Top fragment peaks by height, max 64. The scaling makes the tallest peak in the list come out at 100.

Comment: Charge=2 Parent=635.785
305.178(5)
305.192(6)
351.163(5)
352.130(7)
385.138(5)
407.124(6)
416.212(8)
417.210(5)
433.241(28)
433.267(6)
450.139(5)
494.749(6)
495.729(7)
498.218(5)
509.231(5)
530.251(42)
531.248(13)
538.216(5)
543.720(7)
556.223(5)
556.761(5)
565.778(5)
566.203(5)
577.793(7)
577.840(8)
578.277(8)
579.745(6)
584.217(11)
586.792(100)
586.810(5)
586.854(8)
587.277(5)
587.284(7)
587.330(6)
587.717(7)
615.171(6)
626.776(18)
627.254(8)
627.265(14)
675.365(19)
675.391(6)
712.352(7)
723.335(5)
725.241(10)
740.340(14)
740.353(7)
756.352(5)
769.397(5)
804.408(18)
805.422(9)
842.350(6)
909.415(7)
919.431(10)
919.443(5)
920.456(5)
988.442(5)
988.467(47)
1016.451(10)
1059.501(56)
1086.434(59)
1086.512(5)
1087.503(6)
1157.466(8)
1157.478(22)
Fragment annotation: 305.178 [y3], 433.241 [y4], 675.365 [y6], 804.408 [y7], 919.431 [y8], 1086.434 [y9], 543.720 [y9++], 1157.478 [y10], 352.130 [b3], 725.241 [b6], 416.212 [y4-NH3], 988.467 [y9-H3PO4], 1059.501 [y10-H3PO4], 530.251 [y10-H3PO4++], 498.218 [b5-H3PO4], 740.340 [b7-H3PO4], 586.792 [parent-H3PO4++], 626.776 [parent-H2O++], 627.265 [parent-NH3++]
First choice: IAS[Phospho]DEEIQGTK
Confidence in the match: 0.99
Modified residues: phosphorylation on S3
Matched intensity: 63%
Protein: Palladin (PALLD, Q8WX93)
Measured neutral mass: 1269.555 Da
Order not shown by the fragments: G9-K11

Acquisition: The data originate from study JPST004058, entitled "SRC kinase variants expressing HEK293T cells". Derived from Homo sapiens. The digest was prepared with trypsin.